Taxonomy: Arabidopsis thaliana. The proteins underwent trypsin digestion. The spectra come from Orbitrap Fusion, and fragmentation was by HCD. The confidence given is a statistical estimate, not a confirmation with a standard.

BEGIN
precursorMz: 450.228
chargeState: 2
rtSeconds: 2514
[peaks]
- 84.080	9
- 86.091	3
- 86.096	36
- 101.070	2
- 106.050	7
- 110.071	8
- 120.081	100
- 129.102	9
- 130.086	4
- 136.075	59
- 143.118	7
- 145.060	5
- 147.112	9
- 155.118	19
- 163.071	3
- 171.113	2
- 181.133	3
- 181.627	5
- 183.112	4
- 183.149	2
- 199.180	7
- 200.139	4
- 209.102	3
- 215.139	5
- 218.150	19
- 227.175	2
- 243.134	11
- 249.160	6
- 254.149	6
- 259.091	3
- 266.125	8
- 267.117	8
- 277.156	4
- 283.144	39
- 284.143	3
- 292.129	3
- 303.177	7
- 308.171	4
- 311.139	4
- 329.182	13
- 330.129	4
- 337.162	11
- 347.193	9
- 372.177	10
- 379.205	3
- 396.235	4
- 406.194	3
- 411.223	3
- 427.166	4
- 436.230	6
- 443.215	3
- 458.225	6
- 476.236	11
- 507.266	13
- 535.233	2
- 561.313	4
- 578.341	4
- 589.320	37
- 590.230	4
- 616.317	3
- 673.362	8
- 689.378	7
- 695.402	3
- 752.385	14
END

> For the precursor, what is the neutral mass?
In daltons, 898.441, from (m/z − 1.00728) × 2.

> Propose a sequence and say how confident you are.
FYLEEAK, high, 99%

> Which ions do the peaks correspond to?
  147.11 y_1 +K
  218.15 y_2 +A
  347.19 y_3 +E
  476.24 y_4 +E
  589.32 y_5 +L
  752.39 y_6 +Y
  311.14 b_2 +FY
  129.10 y_1-H2O
  130.09 y_1-NH3
  200.14 y_2-H2O
  329.18 y_3-H2O
  458.23 y_4-H2O
  283.14 a_2
  215.14 int. LE-CO
  243.13 int. LE
  249.16 int. YL-CO
  259.09 int. EE
  277.16 int. YL
  330.13 int. EEA
  372.18 int. LEE
  443.22 int. LEEA
  84.08 immonium K-NH3
  86.10 immonium L/I
  120.08 immonium F
  136.08 immonium Y

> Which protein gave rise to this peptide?
Putative serine protease-like protein (Q8RWB6), residues 333 to 339 (not unique: other genes encoding it, 2).